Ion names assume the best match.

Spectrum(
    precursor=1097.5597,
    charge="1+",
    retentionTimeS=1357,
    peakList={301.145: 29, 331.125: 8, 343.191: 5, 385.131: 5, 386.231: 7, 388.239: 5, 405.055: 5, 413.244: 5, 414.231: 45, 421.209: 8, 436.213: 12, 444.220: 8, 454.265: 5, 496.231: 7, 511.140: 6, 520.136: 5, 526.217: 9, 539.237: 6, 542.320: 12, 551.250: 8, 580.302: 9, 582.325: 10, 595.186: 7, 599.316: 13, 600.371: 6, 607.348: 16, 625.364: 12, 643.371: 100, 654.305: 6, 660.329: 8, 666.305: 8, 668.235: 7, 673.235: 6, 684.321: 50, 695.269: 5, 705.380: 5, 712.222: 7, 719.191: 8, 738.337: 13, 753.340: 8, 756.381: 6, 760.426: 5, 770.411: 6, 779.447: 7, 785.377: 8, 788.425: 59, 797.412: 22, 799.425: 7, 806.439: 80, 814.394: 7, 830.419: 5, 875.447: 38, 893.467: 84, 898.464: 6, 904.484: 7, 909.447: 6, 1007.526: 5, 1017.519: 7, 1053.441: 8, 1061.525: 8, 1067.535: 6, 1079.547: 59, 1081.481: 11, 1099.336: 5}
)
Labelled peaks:
y5: 684.32
y6: 797.41
b3: 301.15
b4: 414.23
b5: 542.32
b6: 643.37
b7: 806.44
b8: 893.47
y5-18: 666.31
b6-18: 625.36
b7-18: 788.43
b8-18: 875.45
a4: 386.23
parent-18: 1079.55
internal TQI: 343.19
Likeliest peptide: ATQIKTYSW [0.99]
Mass error: -2.6 ppm; Explained intensity: 63%; Bond coverage: 6 of 8

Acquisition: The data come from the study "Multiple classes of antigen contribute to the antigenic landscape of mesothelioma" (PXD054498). Sample species: Homo sapiens. Experimental condition: material: pleural effusion cells; clinical group: epithelioid malignant pleural mesothelioma; extract: HLA class I peptides (W6/32 immunoprecipitation). Protease treatment was omitted before the peptides were measured. MS/MS acquired on Bruker Daltonics timsTOF series.